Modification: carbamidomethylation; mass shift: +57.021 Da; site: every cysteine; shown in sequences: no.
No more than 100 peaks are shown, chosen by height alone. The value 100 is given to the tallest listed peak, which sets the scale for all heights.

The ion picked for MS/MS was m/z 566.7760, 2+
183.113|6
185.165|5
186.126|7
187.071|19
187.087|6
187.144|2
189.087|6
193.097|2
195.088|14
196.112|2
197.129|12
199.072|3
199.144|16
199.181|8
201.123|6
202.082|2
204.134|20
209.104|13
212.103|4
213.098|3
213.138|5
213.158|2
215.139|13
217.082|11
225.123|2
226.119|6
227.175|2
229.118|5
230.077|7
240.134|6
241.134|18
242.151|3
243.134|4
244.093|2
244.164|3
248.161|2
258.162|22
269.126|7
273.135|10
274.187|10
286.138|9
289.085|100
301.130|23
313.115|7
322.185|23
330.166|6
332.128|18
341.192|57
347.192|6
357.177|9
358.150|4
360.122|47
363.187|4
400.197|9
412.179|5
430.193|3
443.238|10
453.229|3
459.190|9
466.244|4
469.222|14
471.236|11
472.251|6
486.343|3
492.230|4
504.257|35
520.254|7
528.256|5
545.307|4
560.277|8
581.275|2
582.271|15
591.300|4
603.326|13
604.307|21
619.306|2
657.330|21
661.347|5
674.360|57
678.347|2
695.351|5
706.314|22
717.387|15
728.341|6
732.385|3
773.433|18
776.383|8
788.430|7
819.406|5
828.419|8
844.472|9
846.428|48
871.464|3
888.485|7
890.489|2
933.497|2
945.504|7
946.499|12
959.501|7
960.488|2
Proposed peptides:
1. [Acetyl]-MDAVAVYHGK: near certain
Modifications: acetylation on the N-terminus
Elemental formula: C50H77N13O15S
Monoisotopic mass: 1131.5383 Da
Error: -0.7 ppm
Explained intensity: 42%
Residues whose order the peaks leave open: G9-K10
Annotation:
186.126 y2-H2O
204.134 y2
242.151 internal-AVA
286.138 internal-DAV
289.085 b2
332.128 a3
341.192 y3
357.177 internal-DAVA
358.150 internal-YHG
360.122 b3
400.197 internal-VYH
459.190 b4
471.236 internal-AVYH
504.257 y4
603.326 y5
657.330 y6-NH3
674.360 y6
773.433 y7
844.472 y8
959.501 y9

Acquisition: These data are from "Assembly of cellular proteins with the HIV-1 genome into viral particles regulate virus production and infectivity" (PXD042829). Species: Homo sapiens. Sample details: strain: SupT1; material: whole-cell lysate; dataset: whole-cell proteome. The proteins underwent trypsin digestion. Mass spectrometer: Q Exactive. The software merged each recognised isotope cluster into one peak at charge 1.